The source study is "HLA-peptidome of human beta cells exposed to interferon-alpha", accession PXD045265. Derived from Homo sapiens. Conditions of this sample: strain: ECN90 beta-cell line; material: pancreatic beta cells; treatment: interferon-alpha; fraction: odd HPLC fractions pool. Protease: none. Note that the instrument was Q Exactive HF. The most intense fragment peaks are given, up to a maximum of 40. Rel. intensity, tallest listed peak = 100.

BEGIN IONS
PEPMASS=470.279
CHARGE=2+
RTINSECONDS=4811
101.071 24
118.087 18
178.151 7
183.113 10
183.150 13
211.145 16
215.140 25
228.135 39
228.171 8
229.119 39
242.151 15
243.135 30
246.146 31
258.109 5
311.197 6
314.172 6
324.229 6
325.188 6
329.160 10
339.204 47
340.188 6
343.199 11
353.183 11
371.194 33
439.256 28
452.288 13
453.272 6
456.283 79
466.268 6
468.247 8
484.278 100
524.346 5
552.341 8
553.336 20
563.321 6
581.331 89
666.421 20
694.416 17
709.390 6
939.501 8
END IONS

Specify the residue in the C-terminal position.
V (valine).

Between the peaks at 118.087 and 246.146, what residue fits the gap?
The spacing of 128.059 matches glutamine (Q), whose residue mass is 128.059.

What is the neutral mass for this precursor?
By the relation M = (m/z − 1.00728) × 2, M is 938.543 Da.

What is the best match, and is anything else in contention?
LEAGLPLQV (0.99)

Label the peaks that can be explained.
* 101.071 = imm(Q)
* 118.087 = y_1
* 183.150 = LP-CO internal
* 211.145 = LP internal
* 215.140 = a_2
* 228.135 = y_2-H2O
* 229.119 = y_2-NH3
* 242.151 = LQ internal
* 243.135 = b_2
* 246.146 = y_2
* 258.109 = EAG internal
* 314.172 = b_3
* 324.229 = LPL internal
* 339.204 = PLQ internal
* 343.199 = a_4
* 353.183 = b_4-H2O
* 371.194 = b_4
* 439.256 = y_4-NH3
* 452.288 = LPLQ internal
* 456.283 = y_4
* 466.268 = b_5-H2O
* 484.278 = b_5
* 552.341 = y_5-NH3
* 553.336 = a_6
* 563.321 = b_6-H2O
* 581.331 = b_6
* 666.421 = a_7
* 694.416 = b_7